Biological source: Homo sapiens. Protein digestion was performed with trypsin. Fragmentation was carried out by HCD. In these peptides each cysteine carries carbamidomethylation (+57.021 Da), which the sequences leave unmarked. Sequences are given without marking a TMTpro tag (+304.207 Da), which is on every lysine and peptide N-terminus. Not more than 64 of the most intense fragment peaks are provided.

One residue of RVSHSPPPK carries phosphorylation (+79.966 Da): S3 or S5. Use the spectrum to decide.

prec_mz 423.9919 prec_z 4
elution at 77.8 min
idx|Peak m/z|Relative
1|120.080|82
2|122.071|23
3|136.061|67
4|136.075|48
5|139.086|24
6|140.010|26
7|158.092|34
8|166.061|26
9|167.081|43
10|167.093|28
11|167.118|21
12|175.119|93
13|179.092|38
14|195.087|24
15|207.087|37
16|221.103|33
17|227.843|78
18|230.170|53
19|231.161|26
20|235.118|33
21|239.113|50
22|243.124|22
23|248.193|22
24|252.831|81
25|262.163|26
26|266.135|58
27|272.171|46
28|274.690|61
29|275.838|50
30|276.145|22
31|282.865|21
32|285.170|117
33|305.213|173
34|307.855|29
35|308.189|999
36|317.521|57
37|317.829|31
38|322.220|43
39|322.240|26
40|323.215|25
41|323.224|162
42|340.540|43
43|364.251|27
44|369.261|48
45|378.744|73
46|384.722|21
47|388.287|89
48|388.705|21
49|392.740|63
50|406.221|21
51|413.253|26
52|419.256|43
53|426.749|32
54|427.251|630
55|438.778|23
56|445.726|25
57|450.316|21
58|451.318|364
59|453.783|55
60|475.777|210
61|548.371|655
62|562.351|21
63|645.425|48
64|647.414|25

The residue carrying it is S5: RVSHS[Phospho]PPPK. The assignment to S5 agrees with b4^3 at 262.163, b4^2 at 392.740 and b3 at 647.414, while the assignment to S3 does not.

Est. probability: 99%
Peak labels: 451.318 is y1 +K | 548.371 is y2 +P | 274.690 is y2^2 | 645.425 is y3 +P | 323.215 is y3^2 | 231.161 is b1^2 +R | 647.414 is b3 +VS | 392.740 is b4^2 +H | 262.163 is b4^3 | 317.829 is b5^3 +S[Phospho] | 427.251 is b5-H3PO4^2 | 475.777 is b6-H3PO4^2 | 305.213 is intact tag